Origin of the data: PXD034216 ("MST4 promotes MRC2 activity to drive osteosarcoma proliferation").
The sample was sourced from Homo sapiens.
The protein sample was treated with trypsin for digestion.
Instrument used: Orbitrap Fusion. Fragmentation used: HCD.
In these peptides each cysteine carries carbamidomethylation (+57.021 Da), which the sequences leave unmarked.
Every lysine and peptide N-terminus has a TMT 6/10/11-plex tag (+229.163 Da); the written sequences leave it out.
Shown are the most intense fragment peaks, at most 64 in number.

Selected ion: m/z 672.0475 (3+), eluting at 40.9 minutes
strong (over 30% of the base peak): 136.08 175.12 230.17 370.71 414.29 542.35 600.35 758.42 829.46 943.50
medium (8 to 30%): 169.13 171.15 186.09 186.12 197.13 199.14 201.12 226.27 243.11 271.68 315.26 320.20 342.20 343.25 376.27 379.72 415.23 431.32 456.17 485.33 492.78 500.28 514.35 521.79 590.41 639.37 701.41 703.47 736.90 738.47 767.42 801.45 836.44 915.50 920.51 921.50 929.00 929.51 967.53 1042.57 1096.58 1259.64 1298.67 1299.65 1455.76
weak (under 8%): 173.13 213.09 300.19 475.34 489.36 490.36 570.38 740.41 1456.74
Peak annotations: 136.08 (Imm-Y) | 175.12 (y1) | 230.17 (cleaved tag) | 315.26 (a1) | 343.25 (b1) | 414.29 (b2) | 492.78 (y8++) | 500.28 (y4) | 514.35 (a3) | 542.35 (b3) | 736.90 (y12++) | 738.47 (b5) | 767.42 (y6-NH3) | 836.44 (y14++) | 920.51 (b14++) | 967.53 (y8-NH3) | 1096.58 (y9-NH3) | 1259.64 (y10-NH3) | 1455.76 (y12-NH3)
Candidate: LAQPVYETVQRPLDR
Assignment confidence: very high, 99%
Alternatives: n/a
PTMs: only the fixed ones
Formula: C87[13C]4H149N24[15N]O26
Monoisotopic mass: 2013.1210 Da
Mass error: -0.2 ppm
Explained intensity: 41%
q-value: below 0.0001
Measured neutral mass: 2013.121 Da